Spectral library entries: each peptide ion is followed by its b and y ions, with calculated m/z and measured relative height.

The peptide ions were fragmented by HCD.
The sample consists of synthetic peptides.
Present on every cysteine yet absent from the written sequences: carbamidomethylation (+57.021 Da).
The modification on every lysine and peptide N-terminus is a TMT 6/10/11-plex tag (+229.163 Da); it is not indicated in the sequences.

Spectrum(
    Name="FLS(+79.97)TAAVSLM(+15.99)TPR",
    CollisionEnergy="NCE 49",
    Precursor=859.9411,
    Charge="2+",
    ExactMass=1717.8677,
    ms2=[(175.119, 47, "y1"), (272.172, 89, "y2"), (373.219, 12, "y3"), (377.239, 100, "b1"), (481.260, 5, "y9(2+)"), (490.323, 27, "b2")]
)

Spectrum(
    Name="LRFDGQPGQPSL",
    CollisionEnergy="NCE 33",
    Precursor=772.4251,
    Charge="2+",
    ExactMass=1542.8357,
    ms2=[(219.134, 14, "y2"), (316.187, 71, "y3"), (343.254, 10, "b1"), (444.245, 1, "y4"), (473.769, 12, "b6(2+)"), (499.355, 2, "b2"), (522.295, 7, "b7(2+)"), (550.806, 13, "b8(2+)"), (598.320, 20, "y6"), (614.835, 100, "b9(2+)"), (663.362, 5, "b10(2+)"), (706.878, 22, "b11(2+)"), (761.451, 22, "b4"), (818.472, 3, "b5"), (946.531, 27, "b6"), (1100.605, 10, "b8"), (1228.664, 44, "b9")]
)

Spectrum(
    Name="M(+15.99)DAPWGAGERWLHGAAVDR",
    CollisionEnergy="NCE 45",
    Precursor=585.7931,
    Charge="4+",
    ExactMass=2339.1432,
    ms2=[(175.119, 100, "y1"), (290.146, 6, "y2"), (363.188, 13, "y7(2+)"), (377.206, 13, "b1"), (389.214, 6, "y3"), (437.230, 4, "y11(3+)"), (460.251, 14, "y4"), (492.233, 95, "b2"), (531.289, 14, "y5"), (563.270, 68, "b3"), (588.310, 60, "y6"), (590.820, 6, "y10(2+)"), (658.816, 4, "b10(2+)"), (683.852, 5, "y12(2+)"), (719.371, 9, "y13(2+)"), (725.369, 32, "y7"), (747.882, 31, "y14(2+)"), (751.856, 3, "b11(2+)"), (808.398, 3, "b12(2+)"), (838.453, 14, "y8"), (840.921, 12, "y15(2+)"), (889.448, 3, "y16(2+)"), (1024.532, 12, "y9"), (1366.698, 3, "y12")]
)

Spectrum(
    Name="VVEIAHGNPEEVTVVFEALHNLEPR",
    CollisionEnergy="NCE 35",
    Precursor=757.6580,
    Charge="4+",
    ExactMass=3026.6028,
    ms2=[(175.119, 13, "y1"), (272.172, 100, "y2"), (329.239, 9, "b1"), (383.204, 29, "y6(2+)"), (401.214, 7, "y3"), (428.307, 7, "b2"), (439.768, 30, "b6(2+)"), (468.279, 35, "b7(2+)"), (475.264, 6, "y8(2+)"), (514.298, 13, "y4"), (525.301, 76, "b8(2+)"), (539.786, 2, "y9(2+)"), (557.350, 39, "b3"), (573.827, 6, "b9(2+)"), (613.320, 8, "y10(2+)"), (628.341, 48, "y5"), (638.348, 32, "b10(2+)"), (660.346, 2, "y17(3+)"), (662.854, 7, "y11(2+)"), (670.434, 48, "b4"), (702.870, 67, "b11(2+)"), (741.471, 100, "b5"), (752.404, 46, "b12(2+)"), (762.912, 7, "y13(2+)"), (763.054, 3, "y20(3+)"), (765.400, 71, "y6"), (802.928, 36, "b13(2+)"), (812.446, 4, "y14(2+)"), (838.778, 2, "b21(3+)"), (852.462, 19, "b14(2+)"), (876.968, 3, "y15(2+)"), (878.484, 37, "y7"), (901.996, 26, "b15(2+)"), (919.487, 4, "b23(3+)"), (935.551, 7, "b7"), (941.489, 3, "y16(2+)"), (949.521, 41, "y8"), (975.530, 3, "b16(2+)"), (990.015, 11, "y17(2+)"), (1040.052, 7, "b17(2+)"), (1049.594, 21, "b8"), (1075.570, 5, "b18(2+)"), (1078.564, 35, "y9"), (1225.632, 66, "y10"), (1324.701, 40, "y11"), (1423.769, 14, "y12"), (1503.800, 2, "b12"), (1524.817, 15, "y13"), (1623.885, 5, "y14")]
)